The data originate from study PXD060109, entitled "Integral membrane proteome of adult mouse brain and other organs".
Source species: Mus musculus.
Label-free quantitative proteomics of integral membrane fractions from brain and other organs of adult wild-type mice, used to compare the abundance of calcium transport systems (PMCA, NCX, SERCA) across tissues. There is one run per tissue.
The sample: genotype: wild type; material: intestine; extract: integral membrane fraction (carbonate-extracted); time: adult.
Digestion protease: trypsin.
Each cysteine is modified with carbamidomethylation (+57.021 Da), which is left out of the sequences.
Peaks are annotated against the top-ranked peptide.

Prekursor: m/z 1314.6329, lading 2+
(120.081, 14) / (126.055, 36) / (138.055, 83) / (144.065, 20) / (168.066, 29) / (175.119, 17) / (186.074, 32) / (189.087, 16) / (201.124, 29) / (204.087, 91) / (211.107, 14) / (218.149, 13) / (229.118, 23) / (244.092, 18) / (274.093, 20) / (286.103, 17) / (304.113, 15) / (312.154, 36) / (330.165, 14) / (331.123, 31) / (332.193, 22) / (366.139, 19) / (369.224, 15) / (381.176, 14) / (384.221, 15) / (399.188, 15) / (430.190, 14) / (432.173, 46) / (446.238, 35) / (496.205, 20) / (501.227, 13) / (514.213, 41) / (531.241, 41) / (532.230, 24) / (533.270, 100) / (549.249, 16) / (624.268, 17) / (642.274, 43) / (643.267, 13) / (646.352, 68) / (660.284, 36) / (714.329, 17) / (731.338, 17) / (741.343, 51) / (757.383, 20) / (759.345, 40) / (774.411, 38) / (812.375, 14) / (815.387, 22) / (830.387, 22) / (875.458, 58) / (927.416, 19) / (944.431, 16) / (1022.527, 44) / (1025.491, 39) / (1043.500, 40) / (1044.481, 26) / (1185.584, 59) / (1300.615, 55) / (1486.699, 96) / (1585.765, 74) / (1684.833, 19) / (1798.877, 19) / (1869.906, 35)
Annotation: 218.149 -> y2, 332.193 -> y3, 446.238 -> y4, 533.270 -> y5, 646.352 -> y6, 774.411 -> y7, 875.458 -> y8, 1022.527 -> y9, 1185.584 -> y10, 1300.615 -> y11, 1486.699 -> y12, 1585.765 -> y13, 1684.833 -> y14, 1798.877 -> y15, 1869.906 -> y16, 229.118 -> b2, 330.165 -> b3, 532.230 -> b5, 660.284 -> b6, 759.345 -> b7, 830.387 -> b8, 944.431 -> b9, 1043.500 -> b10, 757.383 -> y7-NH3, 211.107 -> b2-H2O, 312.154 -> b3-H2O, 399.188 -> b4-H2O, 514.213 -> b5-H2O, 642.274 -> b6-H2O, 741.343 -> b7-H2O, 812.375 -> b8-H2O, 1025.491 -> b10-H2O, 201.124 -> a2, 189.087 -> internal TS, 244.092 -> internal DQ, 286.103 -> internal TSD-H2O, 304.113 -> internal TSD, 331.123 -> internal SDQ, 384.221 -> internal VANV, 430.190 -> internal SDQV, 432.173 -> internal TSDQ, 120.081 -> F immonium
First choice: EVTSDQVANVVWDYFTQLSNNAK [confident, 99%]
Modified residues: none
Elemental formula: C116H174N30O40
Theoretical neutral mass: 2627.2504 Da
Share of listed intensity explained: 71%
Cleavages seen: 19 of 22
Protein: Apolipoprotein A-IV (Apoa4, P06728)
Species: Mus musculus
Measured neutral mass: 2627.251 Da
Peptide ends: one end was not made by the enzyme